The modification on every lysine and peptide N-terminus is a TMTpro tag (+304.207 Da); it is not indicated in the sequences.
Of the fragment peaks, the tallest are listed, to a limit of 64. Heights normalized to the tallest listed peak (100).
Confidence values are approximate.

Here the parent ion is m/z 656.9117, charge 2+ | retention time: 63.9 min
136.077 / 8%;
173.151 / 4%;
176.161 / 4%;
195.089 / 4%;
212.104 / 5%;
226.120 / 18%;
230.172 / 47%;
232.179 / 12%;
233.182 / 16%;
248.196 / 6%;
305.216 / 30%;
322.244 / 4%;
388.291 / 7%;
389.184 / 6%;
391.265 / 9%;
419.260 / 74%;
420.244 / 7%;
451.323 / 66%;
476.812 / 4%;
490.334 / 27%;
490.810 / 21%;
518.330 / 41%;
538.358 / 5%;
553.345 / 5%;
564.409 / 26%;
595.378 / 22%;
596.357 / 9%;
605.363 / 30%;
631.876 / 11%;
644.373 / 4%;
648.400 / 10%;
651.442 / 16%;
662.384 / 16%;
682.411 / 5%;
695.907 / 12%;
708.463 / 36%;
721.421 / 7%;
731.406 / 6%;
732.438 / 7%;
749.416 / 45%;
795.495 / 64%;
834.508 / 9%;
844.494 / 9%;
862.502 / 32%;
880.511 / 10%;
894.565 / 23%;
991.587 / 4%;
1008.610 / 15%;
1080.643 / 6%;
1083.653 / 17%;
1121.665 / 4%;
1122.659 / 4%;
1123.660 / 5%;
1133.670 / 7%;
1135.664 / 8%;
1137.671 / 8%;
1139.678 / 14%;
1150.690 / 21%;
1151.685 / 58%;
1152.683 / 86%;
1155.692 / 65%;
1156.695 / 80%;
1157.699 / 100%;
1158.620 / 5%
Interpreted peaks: 451.323 y1; 564.409 y2; 651.442 y3; 708.463 y4; 795.495 y5; 894.565 y6; 419.260 b1; 518.330 b2; 605.363 b3; 662.384 b4; 749.416 b5; 862.502 b6; 644.373 b4-H2O; 731.406 b5-H2O; 844.494 b6-H2O; 391.265 a1; 490.334 a2; 721.421 a5; 834.508 a6; 648.400 parent-NH3++; 305.216 tag ion
Likeliest peptide: NVSGSLK [0.99]
Chemical formula: C45[13C]14H103N11[15N]4O17
Calculated monoisotopic mass: 1311.8007 Da
Bond coverage: 6 of 6
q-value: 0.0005
From protein: Serine/threonine-protein kinase 4 (Stk4, Q9JI11)
Position in protein: 414-420
Order not fixed by the main ion series: none

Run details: The sample comes from Mus musculus. Sample details: run type: fraction series; material: hippocampus; fraction: 6. Proteins were subjected to digestion with trypsin. Instrument and fragmentation method: Orbitrap Exploris 480, HCD.